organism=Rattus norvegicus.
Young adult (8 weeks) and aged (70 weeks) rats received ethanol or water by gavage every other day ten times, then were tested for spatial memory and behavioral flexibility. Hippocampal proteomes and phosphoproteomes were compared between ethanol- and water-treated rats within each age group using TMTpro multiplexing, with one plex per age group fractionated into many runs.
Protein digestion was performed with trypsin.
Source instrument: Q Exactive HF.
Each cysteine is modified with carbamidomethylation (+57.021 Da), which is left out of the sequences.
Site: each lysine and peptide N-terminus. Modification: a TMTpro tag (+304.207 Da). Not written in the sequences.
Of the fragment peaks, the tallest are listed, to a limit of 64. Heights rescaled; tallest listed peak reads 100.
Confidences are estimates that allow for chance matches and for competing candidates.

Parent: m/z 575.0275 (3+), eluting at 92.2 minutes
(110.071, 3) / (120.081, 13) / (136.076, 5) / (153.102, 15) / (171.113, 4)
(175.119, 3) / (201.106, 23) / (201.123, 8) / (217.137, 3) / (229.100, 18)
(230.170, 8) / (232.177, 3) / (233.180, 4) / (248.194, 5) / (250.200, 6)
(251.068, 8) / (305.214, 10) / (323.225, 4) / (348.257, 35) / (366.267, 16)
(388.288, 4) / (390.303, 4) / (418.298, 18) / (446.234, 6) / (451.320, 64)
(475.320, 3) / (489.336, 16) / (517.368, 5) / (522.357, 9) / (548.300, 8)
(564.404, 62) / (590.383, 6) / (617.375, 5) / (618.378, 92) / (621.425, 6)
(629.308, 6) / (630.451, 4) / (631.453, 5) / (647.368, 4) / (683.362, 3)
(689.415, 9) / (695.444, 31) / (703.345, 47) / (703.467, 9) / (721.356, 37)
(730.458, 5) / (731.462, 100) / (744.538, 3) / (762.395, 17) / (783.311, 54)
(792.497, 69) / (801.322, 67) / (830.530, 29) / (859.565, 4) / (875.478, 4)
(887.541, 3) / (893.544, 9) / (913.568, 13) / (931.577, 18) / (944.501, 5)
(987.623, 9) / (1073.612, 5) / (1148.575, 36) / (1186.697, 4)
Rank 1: LAELVTPMLK
Est. probability: 0.99
Precursor error: -0.2 ppm
Specificity: one end was not made by the enzyme
Order taken from the database: none
Peak labels: 201.106 int. PM-CO, 201.123 int. VT, 229.100 int. PM, 305.214 intact tag, 390.303 a1, 418.298 b1, 451.320 y1, 489.336 b2, 564.404 y2, 590.383 a3, 618.378 b3, 695.444 y3, 703.467 a4, 731.462 b4, 792.497 y4, 830.530 b5, 893.544 y5, 913.568 b6-H2O, 931.577 b6